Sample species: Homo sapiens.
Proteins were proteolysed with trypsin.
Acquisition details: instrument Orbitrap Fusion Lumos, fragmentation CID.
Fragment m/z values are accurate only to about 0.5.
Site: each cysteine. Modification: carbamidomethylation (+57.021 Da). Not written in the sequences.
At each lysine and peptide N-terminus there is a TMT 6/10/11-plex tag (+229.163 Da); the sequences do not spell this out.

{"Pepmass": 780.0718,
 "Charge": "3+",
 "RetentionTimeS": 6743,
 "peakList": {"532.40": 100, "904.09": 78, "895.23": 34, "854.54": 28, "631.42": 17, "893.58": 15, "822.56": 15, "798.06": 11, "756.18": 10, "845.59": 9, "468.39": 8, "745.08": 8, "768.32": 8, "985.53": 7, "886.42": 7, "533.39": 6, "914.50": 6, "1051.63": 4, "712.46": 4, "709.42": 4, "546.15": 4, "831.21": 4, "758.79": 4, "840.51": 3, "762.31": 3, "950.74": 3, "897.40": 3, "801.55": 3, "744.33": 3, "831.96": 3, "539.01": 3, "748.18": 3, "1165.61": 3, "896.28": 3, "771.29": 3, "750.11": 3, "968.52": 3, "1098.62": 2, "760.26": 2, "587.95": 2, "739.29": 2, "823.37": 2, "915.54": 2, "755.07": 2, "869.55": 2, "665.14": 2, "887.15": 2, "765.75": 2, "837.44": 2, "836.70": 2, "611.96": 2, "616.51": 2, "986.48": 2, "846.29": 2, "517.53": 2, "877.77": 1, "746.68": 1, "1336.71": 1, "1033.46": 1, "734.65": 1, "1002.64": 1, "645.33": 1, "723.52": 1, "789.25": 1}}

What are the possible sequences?
ATGSYIAGTNGNSNGLVPM(ox)LR
Estimated probability: 0.99

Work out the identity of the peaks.
y4: 532.40
y4+i: 533.39
y5: 631.42
b5: 709.42
b13(2+): 712.46
b15(2+): 798.06
y7: 801.55
b6: 822.56
b6+i: 823.37
b16-H2O(2+): 845.59
b16(2+): 854.54
b7: 893.58
b17-H2O(2+): 895.23
b17(2+): 904.09
y9-NH3: 985.53
y9-NH3+i: 986.48
b9: 1051.63
y10-H2O: 1098.62
b10: 1165.61
b12: 1336.71

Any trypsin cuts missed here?
No site was missed.

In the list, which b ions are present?
b5, b6, b7, b9, b10, b12, b13, b15, b16 and b17.